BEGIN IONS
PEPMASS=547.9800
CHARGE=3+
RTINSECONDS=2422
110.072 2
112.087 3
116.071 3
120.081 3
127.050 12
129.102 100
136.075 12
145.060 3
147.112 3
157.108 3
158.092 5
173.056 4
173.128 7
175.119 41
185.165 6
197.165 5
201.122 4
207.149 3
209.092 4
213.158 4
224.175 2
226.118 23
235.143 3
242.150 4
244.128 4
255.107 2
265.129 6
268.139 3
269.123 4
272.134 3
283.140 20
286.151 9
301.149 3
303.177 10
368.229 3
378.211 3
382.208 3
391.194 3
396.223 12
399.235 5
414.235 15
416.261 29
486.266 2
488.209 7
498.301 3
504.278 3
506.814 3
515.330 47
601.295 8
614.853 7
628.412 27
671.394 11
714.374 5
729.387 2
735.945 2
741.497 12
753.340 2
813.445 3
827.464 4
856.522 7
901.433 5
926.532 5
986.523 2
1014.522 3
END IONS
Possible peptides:
- GDKLTDRDIIVLQR 99%
Theoretical neutral mass: 1640.9210 Da | Error: -1.7 ppm | Matched intensity: 56% | Bond coverage: 11 of 13 | Order not fixed by the main ion series: G1-D2, T5-D6
Peak identities:
m/z 112.087: imm. R-NH3
m/z 145.060: a2
m/z 157.108: y1-H2O
m/z 158.092: y1-NH3
m/z 173.056: b2
m/z 175.119: y1
m/z 185.165: internal-IV-CO
m/z 213.158: internal-IV
m/z 242.150: internal-LQ
m/z 244.128: internal-DK
m/z 272.134: internal-DR
m/z 283.140: b3-H2O
m/z 286.151: y2-NH3
m/z 301.149: b3
m/z 303.177: y2
m/z 396.223: b4-H2O
m/z 399.235: y3-NH3
m/z 414.235: b4
m/z 416.261: y3
m/z 486.266: internal-LTDR
m/z 488.209: internal-TDRD
m/z 498.301: y4-NH3
m/z 506.814: y8++
m/z 515.330: y4
m/z 614.853: y10++
m/z 628.412: y5
m/z 671.394: y11++
m/z 741.497: y6
m/z 856.522: y7
m/z 901.433: b8
m/z 986.523: a9
m/z 1014.522: b9

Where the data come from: The material is from Homo sapiens. The data were collected using HCD fragmentation.